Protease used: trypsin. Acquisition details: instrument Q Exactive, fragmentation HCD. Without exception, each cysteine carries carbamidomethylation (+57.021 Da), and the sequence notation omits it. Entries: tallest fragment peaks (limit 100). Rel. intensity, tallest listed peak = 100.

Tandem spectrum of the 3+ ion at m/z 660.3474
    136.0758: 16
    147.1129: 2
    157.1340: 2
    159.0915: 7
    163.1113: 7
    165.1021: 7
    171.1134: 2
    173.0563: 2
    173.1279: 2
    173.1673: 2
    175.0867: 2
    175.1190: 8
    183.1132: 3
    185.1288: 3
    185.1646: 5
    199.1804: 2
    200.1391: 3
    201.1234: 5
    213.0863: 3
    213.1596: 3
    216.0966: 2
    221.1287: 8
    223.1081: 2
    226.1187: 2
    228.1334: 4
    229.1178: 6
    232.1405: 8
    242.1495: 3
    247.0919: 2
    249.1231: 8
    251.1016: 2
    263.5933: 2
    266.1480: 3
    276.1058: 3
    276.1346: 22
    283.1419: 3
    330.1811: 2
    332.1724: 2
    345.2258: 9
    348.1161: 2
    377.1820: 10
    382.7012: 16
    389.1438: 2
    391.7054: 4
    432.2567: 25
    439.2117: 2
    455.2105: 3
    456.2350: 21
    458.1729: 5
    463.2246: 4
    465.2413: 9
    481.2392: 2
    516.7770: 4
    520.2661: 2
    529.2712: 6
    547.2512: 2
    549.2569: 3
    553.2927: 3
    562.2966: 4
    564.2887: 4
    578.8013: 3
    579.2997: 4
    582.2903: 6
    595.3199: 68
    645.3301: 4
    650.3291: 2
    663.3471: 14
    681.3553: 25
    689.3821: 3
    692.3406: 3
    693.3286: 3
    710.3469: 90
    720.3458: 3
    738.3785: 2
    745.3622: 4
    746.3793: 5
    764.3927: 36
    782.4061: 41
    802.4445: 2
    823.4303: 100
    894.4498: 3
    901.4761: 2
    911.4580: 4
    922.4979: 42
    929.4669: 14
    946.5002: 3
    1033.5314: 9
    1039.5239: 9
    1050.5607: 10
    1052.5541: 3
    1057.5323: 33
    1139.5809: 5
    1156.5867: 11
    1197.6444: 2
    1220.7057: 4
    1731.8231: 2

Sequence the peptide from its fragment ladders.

The precursor's neutral mass is 1978.020 Da, given m/z 660.3474 and charge 3+.

For the y series, read from the C-terminus and start from water plus a proton (19.018):
y1 175.1190: +156.1012 = R
y2 232.1405: +57.0215 = G
y3 345.2258: +113.0853 = L/I
y4 432.2567: +87.0309 = S
y5 595.3199: +163.0632 = Y
y6 710.3469: +115.0270 = D
y7 823.4303: +113.0834 = L/I
y8 922.4979: +99.0676 = V
y9 1050.5607: +128.0628 = Q
Delta (MH+ - last y): 928.47 = unidentified residues

We read the b series from the N-terminus, starting from a proton (1.007):
b(n) 481.2392: +480.2319 = unidentified residues
b(n) 582.2903: +101.0511 = T
b(n) 681.3553: +99.0650 = V
b(n) 782.4061: +101.0508 = T
b(n) 929.4669: +147.0608 = F
b(n) 1057.5323: +128.0654 = Q
b(n) 1156.5867: +99.0544 = V

Combined: (480.2319 Da)TVTFQVLDYSLGR. These steps give only the mass of each gap. Each L may be isoleucine.

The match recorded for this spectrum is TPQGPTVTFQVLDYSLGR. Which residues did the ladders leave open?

TPQGP weighs 480.233, for the gap of 480.2319.
The peptide's calculated mass is 1978.016 Da.

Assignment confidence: 90%
Could also be: PTQGPTVTFQVLDYSLGR (5%)
Fragment ions, assuming the first:
136.08 imm(Y)
171.11 a2
173.13 internal TV-CO
175.12 y1
183.11 internal TV-H2O
185.16 internal VL-CO
200.14 internal QV-CO
201.12 internal TV
213.16 internal VL
221.13 internal TF-CO
223.11 internal YS-CO
226.12 internal PQ
228.13 internal QV
229.12 internal LD
232.14 y2
249.12 internal TF
251.10 internal YS
276.13 internal FQ
283.14 internal PQG
345.23 y3
377.18 internal TFQ
432.26 y4
463.22 b5-H2O
481.24 b5
516.78 y9-H2O(2+)
582.29 b6
595.32 y5
663.35 b7-H2O
681.36 b7
692.34 y6-H2O
693.33 y6-NH3
710.35 y6
764.39 b8-H2O
782.41 b8
823.43 y7
901.48 a9
911.46 b9-H2O
922.50 y8
929.47 b9
1033.53 y9-NH3
1039.52 b10-H2O
1050.56 y9
1057.53 b10
1139.58 b11-NH3
1156.59 b11